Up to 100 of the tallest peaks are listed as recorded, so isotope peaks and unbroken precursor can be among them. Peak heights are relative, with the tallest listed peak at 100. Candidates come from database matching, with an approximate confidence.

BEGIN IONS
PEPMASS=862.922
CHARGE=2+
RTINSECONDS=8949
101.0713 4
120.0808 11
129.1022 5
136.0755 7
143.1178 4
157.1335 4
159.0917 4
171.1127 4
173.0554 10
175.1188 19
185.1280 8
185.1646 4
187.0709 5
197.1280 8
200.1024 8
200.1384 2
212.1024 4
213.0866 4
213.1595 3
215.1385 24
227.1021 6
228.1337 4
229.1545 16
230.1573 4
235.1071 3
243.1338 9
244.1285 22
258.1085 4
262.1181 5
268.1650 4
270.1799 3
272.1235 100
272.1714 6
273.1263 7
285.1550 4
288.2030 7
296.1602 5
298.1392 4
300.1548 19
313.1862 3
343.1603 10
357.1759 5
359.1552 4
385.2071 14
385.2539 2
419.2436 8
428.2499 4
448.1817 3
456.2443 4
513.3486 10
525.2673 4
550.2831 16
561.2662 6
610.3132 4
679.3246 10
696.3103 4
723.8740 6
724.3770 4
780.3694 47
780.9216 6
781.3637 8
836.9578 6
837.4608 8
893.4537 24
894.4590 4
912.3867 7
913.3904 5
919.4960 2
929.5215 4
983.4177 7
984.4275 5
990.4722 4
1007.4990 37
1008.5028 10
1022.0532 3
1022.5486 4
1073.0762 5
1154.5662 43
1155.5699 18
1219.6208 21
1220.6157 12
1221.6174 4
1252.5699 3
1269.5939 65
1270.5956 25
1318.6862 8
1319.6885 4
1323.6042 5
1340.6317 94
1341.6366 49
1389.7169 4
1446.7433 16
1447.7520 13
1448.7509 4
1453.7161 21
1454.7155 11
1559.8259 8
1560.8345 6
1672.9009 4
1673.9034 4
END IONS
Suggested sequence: DGVIADFNITEMMIR
How sure: very high
Modified residues: none; Monoisotopic mass: 1723.8273 Da; Share of listed intensity explained: 69%; Bonds covered: 13 of 14; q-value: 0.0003; Order not shown by the fragments: D1-G2
Interpreted peaks: 120.08 imm(F); 157.13 internal IA-CO; 173.06 b2; 175.12 y1; 185.13 internal IA; 185.16 internal VI-CO; 187.07 internal AD; 197.13 internal IT-H2O; 200.14 internal NI-CO; 213.16 internal VI; 215.14 internal IT; 228.13 internal NI; 244.13 a3; 262.12 internal FN; 270.18 internal GVI; 272.12 b3; 273.13 b3 13C; 288.20 y2; 300.15 internal IAD; 385.21 b4; 419.24 y3; 428.25 a5; 448.18 internal ADFN; 456.24 b5; 550.28 y4; 679.32 y5; 780.37 y6; 893.45 y7; 894.46 y7 13C; 990.47 y8-NH3; 1007.50 y8; 1008.50 y8 13C; 1154.57 y9; 1155.57 y9 13C; 1252.57 y10-NH3; 1269.59 y10; 1270.60 y10 13C; 1323.60 y11-NH3; 1340.63 y11; 1341.64 y11 13C; 1453.72 y12; 1454.72 y12 13C

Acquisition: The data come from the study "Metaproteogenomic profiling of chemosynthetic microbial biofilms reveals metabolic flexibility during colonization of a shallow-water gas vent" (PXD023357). Recorded for this sample: organism: microbial mat metagenome (Epsilon- and Gammaproteobacteria); material: filamentous microbial biofilm; setting: shallow-water marine gas vent, about 3 m depth; extract: total protein, Laemmli buffer and urea, in-gel trypsin digest; method: label-free nanoLC-MS/MS, C18, Q Exactive HF, data-dependent acquisition. The peptides come from proteins digested with trypsin.